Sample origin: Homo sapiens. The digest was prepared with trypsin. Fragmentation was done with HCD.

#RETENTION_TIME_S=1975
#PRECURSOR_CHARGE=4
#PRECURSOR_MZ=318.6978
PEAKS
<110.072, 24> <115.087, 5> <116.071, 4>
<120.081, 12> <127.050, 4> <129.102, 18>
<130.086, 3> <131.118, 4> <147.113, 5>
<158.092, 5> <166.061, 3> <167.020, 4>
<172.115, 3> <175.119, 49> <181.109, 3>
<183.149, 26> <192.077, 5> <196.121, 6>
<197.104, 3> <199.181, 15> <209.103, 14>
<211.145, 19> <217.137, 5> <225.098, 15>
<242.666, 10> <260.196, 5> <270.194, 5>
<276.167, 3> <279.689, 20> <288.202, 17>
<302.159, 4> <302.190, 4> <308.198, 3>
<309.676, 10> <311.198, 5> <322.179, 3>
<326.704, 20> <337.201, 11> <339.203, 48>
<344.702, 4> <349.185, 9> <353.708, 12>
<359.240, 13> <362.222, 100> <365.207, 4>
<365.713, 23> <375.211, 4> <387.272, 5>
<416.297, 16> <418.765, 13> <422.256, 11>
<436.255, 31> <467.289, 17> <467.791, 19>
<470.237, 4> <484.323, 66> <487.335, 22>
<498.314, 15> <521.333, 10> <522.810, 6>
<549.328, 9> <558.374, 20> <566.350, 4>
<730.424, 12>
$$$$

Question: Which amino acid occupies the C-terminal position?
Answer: Arginine (R).

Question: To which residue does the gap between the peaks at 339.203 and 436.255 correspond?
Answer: Taking the difference yields 97.052, in agreement with proline (P), residue mass 97.053.

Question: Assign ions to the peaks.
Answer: Imm-H (110.072), y_1-NH3 (158.092), y_1 (175.119), AH-CO internal (181.109), a_2 (183.149), AH internal (209.103), b_2 (211.145), y_2-H2O (270.194), y_2 (288.202), b_3-NH3 (322.179), y_5++ (326.704), b_3 (339.203), y_6-NH3++ (353.708), y_3 (359.240), y_6++ (362.222), AHR internal (365.207), y_7++ (418.765), b_4 (436.255), y_8++ (467.289), y_8++ isotope (467.791), y_4-NH3 (498.314), y_9-NH3++ (522.810), b_10++ (549.328)

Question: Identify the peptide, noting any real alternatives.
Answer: PLQPLAHRALR
Confidence: confident, 99%

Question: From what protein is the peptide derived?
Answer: Carbonic anhydrase-related protein 11 (CA11, O75493), residues 290 to 300.

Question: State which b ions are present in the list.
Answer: b2, b3, b4 and b10.

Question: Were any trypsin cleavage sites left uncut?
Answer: 1, after R8.